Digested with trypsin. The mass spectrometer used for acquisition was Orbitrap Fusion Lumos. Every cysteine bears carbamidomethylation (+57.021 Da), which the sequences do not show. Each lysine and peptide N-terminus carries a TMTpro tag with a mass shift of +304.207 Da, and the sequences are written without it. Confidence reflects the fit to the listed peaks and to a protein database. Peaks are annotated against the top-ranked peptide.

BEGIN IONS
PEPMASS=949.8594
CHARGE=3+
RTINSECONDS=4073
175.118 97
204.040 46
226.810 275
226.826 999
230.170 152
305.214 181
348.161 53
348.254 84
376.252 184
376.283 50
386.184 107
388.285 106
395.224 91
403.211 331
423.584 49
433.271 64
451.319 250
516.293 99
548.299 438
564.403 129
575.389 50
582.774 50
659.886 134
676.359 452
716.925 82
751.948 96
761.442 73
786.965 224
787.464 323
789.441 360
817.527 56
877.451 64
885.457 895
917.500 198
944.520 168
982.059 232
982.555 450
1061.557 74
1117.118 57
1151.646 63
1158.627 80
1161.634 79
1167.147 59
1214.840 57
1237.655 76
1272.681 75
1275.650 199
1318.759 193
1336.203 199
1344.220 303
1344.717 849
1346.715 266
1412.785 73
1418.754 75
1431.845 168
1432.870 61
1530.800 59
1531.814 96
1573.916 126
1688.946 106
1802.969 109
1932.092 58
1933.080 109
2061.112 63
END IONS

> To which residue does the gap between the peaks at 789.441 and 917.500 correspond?
That is a gap of 128.059, so it matches glutamine (Q) (residue mass 128.059).

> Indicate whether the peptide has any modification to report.
Modifications to report: none.

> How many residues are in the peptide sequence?
Peptide length = 22 residues.

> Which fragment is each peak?
y1 +R (175.118); y3 +PM (403.211); y4 +L (516.293); y8 (885.457); y12++ (786.965); b1 +A (376.252); b2 +G (433.271); b3 +D (548.299); b4 +Q (676.359); b5 +I (789.441); b6 +Q (917.500); b8 +SG (1061.557); b10 +VD (1275.650); b13 +AAI (1530.800); b14++ +K (982.059); y3-NH3 (386.184); a1 (348.254); a5 (761.442); tag ion (305.214); y12++ iso1 (787.464); b14++ iso1 (982.555); b13 iso1 (1531.814)

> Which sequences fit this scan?
AGDQIQSGVDAAIKPGNTLPMR
Estimated probability: 0.99
Competing matches: n/a

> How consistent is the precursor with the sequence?
The error is -0.2 ppm, given a calculated m/z of 949.8596.

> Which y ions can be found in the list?
y1, y3, y4, y8 and y12.

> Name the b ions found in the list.
b1, b2, b3, b4, b5, b6, b8, b10, b13 and b14.

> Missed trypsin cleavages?
No site was missed.